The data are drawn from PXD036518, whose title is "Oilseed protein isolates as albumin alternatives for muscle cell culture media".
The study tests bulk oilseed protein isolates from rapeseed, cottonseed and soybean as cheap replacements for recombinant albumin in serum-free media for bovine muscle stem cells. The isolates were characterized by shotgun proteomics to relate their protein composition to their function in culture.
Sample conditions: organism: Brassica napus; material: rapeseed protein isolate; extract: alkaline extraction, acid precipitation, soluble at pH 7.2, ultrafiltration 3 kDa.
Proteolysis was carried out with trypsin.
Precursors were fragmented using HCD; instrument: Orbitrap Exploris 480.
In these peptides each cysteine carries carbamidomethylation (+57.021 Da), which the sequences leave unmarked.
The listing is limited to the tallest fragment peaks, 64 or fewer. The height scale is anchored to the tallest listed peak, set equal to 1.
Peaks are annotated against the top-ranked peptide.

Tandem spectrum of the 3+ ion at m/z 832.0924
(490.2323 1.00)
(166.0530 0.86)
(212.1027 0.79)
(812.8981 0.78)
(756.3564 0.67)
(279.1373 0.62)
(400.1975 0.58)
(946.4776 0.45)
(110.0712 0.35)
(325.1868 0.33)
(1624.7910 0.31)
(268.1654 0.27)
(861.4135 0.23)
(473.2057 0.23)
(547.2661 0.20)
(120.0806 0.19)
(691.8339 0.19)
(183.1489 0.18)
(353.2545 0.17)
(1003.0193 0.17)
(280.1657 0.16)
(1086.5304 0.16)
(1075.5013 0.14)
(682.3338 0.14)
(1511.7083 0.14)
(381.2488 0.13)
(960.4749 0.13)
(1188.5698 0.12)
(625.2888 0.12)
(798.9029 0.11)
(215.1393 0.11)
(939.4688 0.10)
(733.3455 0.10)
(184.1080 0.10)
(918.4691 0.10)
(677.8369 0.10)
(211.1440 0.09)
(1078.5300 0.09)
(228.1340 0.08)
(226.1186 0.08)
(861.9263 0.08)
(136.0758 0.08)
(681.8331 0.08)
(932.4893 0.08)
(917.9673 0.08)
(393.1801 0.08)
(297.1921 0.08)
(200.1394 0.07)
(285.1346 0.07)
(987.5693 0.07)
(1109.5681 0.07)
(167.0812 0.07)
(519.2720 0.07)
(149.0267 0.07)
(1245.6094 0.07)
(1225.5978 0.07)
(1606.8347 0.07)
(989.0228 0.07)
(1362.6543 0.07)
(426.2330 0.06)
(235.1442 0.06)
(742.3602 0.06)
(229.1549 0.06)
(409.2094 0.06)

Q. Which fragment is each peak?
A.
166.0530: y1
279.1373: y2
393.1801: y3
490.2323: y4
400.1975: b3
547.2661: b4
733.3455: b5
960.4749: b7
1075.5013: b8
1245.6094: b10
691.8339: b11++
1511.7083: b12
756.3564: b12++
1624.7910: b13
812.8981: b13++
917.9673: b15++
946.4776: b16++
1003.0193: b17++
215.1393: y2-CH4SO
426.2330: y4-CH4SO
473.2057: y4-NH3
235.1442: a2
519.2720: a4
183.1489: internal LP-CO
184.1080: internal PN-CO
200.1394: internal QV-CO
211.1440: internal LP
212.1027: internal PN
228.1340: internal QV
268.1654: internal PIG
285.1346: internal HF
325.1868: internal LPN
381.2488: internal LPIG
110.0712: H immonium
120.0806: F immonium
136.0758: Y immonium
918.4691: b15++ iso1

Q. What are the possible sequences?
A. VYHFWQVDLGHELPIGLPNIM[Oxidation] (very high, 99%)

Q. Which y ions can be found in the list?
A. y1, y2, y3 and y4.

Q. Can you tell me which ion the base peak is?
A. Identity of m/z 490.2323: y4 - the last 4 residues (PNIM), charge 1+.

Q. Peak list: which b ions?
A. b3, b4, b5, b7, b8, b10, b11, b12, b13, b15, b16 and b17.

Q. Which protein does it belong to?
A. BnaA10g03690D protein (BnaA10g03690D, A0A078IAU6, Brassica napus), residues 148 to 168; number of other genes with the same peptide: 1.